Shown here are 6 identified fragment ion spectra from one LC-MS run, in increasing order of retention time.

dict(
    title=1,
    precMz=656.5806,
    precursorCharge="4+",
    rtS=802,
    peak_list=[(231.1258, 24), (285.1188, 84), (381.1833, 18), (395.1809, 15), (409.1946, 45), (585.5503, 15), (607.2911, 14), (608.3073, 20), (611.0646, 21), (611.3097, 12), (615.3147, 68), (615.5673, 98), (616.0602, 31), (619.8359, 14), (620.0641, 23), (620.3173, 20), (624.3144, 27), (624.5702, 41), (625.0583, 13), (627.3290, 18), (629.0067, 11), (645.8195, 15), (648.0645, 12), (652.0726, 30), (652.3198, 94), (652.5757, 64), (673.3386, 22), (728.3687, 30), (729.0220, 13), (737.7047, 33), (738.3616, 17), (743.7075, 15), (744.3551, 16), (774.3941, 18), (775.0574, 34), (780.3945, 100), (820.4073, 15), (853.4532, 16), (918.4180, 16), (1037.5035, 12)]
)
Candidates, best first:
  RHDWGHEKQRKHNLGHGHKHE (good, 90%)
Annotated peaks:
| m/z | ion |
|---|---|
| 285.1188 | y2 |
| 395.1809 | b6 2+ |
| 409.1946 | b3 |
| 607.2911 | y5 |
| 608.3073 | b14 3+ |
| 627.3290 | b15 3+ |
| 652.0726 | precursor-H2O 4+ |
| 652.3198 | precursor-NH3 4+ |
| 652.5757 | precursor-NH3 4+ iso1 |
| 737.7047 | b18 3+ |
| 744.3551 | y6 |
| 780.3945 | b19 3+ |
| 853.4532 | y14 2+ |
| 1037.5035 | b17 2+ |

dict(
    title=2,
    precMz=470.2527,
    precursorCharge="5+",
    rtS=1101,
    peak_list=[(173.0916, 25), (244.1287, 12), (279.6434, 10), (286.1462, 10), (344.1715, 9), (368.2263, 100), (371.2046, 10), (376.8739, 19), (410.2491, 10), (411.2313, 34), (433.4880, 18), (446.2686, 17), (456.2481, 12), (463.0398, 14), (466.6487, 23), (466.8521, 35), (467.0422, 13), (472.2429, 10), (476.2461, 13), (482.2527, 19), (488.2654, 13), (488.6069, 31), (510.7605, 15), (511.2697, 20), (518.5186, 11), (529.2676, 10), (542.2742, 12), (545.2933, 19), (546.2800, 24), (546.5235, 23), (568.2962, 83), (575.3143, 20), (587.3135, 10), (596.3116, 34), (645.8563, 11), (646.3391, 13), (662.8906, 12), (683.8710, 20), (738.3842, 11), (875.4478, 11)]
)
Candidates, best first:
  REYHTEKLVTSKGDKELRTG (good, 90%)
Annotated peaks:
| m/z | ion |
|---|---|
| 279.6434 | y5-NH3 2+ |
| 286.1462 | b2 |
| 446.2686 | y4 |
| 466.6487 | precursor-H2O 5+ |
| 466.8521 | precursor-NH3 5+ |
| 529.2676 | b8 2+ |
| 575.3143 | y5 |
| 587.3135 | y11-H2O 2+ |
| 596.3116 | y11 2+ |
| 645.8563 | y12 2+ |
| 875.4478 | y8 |

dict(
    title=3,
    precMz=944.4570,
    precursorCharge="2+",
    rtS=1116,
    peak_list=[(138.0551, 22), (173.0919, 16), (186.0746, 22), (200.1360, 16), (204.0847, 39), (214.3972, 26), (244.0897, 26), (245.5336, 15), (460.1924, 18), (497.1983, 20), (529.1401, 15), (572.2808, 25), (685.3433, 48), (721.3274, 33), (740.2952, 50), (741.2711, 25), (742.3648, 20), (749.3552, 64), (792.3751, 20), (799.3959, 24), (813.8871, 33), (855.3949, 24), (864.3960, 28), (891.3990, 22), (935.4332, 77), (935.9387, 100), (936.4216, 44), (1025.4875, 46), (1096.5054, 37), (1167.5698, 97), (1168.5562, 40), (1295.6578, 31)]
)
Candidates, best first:
  ESRAQLGGPEAAKSDETAA (good, 90%)
Annotated peaks:
| m/z | ion |
|---|---|
| 173.0919 | internal TA |
| 200.1360 | internal AK |
| 572.2808 | b5 |
| 685.3433 | b6 |
| 721.3274 | y7 |
| 742.3648 | b7 |
| 749.3552 | b15 2+ |
| 792.3751 | y8 |
| 799.3959 | b8 |
| 813.8871 | b16 2+ |
| 855.3949 | b17-H2O 2+ |
| 864.3960 | b17 2+ |
| 891.3990 | b18-NH3 2+ |
| 935.4332 | precursor-H2O 2+ |
| 935.9387 | precursor-NH3 2+ |
| 1025.4875 | b10 |
| 1167.5698 | b12 |
| 1295.6578 | b13 |

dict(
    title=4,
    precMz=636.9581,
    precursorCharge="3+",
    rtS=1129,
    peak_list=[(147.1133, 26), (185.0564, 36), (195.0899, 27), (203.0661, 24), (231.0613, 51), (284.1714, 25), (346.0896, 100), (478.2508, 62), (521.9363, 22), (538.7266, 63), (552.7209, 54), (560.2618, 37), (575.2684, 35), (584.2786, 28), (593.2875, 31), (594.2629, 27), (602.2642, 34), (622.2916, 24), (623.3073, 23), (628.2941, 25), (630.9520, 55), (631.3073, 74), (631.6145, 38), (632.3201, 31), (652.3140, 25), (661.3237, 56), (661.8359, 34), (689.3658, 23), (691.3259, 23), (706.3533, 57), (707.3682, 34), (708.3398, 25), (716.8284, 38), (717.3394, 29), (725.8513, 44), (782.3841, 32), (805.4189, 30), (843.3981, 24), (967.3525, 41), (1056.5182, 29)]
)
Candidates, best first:
  DDDLEHQGGHVLDHGHK (firm, 99%)
Annotated peaks:
| m/z | ion |
|---|---|
| 147.1133 | y1 |
| 203.0661 | a2 |
| 231.0613 | b2 |
| 284.1714 | y2 |
| 346.0896 | b3 |
| 478.2508 | y4 |
| 552.7209 | b10 2+ |
| 575.2684 | y5-H2O |
| 584.2786 | y11-NH3 2+ |
| 593.2875 | y5 |
| 602.2642 | b11 2+ |
| 630.9520 | precursor-H2O 3+ |
| 652.3140 | y12-H2O 2+ |
| 661.3237 | y12 2+ |
| 706.3533 | y6 |
| 717.3394 | y13-NH3 2+ |
| 725.8513 | y13 2+ |
| 782.3841 | y14 2+ |
| 805.4189 | y7 |
| 1056.5182 | y10 |

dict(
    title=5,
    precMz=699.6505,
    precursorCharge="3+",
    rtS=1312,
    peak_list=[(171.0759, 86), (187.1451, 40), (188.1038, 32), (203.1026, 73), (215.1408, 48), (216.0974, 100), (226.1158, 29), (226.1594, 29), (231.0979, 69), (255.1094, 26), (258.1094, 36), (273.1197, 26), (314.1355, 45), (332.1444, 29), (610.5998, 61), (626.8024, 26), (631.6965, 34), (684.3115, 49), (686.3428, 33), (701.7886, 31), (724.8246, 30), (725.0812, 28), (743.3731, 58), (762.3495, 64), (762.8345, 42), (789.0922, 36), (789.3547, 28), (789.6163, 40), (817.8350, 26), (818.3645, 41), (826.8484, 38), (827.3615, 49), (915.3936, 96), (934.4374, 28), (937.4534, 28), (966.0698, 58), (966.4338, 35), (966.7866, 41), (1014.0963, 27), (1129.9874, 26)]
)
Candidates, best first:
  TETIEGVDAEDGHGPGEQQK (good, 90%)
Annotated peaks:
| m/z | ion |
|---|---|
| 203.1026 | a2 |
| 231.0979 | b2 |
| 314.1355 | b3-H2O |
| 332.1444 | b3 |
| 686.3428 | y6 |
| 724.8246 | y14-H2O 2+ |
| 743.3731 | y7 |
| 762.3495 | y15 2+ |
| 826.8484 | y16 2+ |
| 937.4534 | y9 |

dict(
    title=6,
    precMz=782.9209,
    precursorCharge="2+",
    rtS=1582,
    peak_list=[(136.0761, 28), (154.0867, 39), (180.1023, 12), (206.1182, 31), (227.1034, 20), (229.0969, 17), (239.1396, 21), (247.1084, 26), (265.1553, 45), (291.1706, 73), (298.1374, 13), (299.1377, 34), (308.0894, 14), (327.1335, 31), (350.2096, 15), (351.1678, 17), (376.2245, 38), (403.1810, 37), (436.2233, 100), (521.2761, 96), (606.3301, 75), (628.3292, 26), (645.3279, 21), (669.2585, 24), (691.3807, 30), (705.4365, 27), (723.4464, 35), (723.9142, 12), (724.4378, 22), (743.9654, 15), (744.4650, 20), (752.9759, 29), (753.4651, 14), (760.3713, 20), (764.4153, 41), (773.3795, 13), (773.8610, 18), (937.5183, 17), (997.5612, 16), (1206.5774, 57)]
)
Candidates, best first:
  YYLQGAKIPKPEAS (good, 90%)
Annotated peaks:
| m/z | ion |
|---|---|
| 136.0761 | immonium Y |
| 299.1377 | a2 |
| 327.1335 | b2 |
| 403.1810 | y4 |
| 628.3292 | y6 |
| 937.5183 | b8 |
| 997.5612 | y10 |

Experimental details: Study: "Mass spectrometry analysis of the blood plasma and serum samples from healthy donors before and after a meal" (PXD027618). The sample originates from Homo sapiens. Healthy donors gave serum before a meal and 3, 5, 7 and 9 h after a meal to follow how microbiota-derived (non-human) peptides in the bloodstream change over time after food intake. Serum peptidomes were searched against a combined human and human-microbiota protein database. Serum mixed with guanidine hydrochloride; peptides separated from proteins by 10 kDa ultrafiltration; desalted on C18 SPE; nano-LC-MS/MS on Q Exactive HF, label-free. The sample: material: blood serum; clinical group: healthy; extract: endogenous peptides (below 10 kDa ultrafiltrate, C18 desalted). Digestion protocol: none (no protease). Mass spectrometer used: Q Exactive HF.